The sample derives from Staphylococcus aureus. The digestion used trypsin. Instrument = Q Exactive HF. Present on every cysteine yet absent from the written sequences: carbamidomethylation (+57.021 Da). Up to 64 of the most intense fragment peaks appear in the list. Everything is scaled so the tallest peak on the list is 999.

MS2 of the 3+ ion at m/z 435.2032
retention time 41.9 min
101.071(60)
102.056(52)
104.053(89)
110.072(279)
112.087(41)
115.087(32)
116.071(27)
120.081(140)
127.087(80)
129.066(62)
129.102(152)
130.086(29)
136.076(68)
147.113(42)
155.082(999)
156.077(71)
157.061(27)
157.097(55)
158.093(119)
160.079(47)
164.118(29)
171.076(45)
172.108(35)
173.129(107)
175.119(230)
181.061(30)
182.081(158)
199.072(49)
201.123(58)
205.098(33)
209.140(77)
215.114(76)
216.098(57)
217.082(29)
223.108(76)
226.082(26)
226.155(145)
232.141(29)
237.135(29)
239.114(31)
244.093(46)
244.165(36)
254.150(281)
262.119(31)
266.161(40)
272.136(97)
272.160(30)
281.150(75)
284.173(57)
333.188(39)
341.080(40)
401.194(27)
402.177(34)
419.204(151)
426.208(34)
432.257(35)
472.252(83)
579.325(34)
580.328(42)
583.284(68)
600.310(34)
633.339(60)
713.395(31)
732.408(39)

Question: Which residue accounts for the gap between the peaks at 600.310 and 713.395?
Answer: The distance between the peaks is 113.085, which fits the residue mass of leucine or isoleucine (L/I), 113.084.

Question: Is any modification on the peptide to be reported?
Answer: Negative.

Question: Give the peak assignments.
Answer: 147.113 -> y(1), 284.173 -> y(2), 472.252 -> y(4), 600.310 -> y(5), 713.395 -> y(6), 244.093 -> b(2), 129.102 -> y(1)-18, 130.086 -> y(1)-17, 266.161 -> y(2)-18, 583.284 -> y(5)-17, 226.082 -> b(2)-18, 216.098 -> a(2), 101.071 -> imm Q, 102.056 -> imm E, 104.053 -> imm M, 110.072 -> imm H

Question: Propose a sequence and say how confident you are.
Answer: NEMTDLQSTHK
Match confidence: 99%

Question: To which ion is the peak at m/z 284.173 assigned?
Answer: The peak at m/z 284.173 is assigned to y(2), which represents the last 2 residues (HK), charge 1+.

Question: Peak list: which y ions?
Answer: y1, y2, y4, y5 and y6.

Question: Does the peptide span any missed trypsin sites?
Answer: No site was missed.

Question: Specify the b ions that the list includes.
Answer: b2.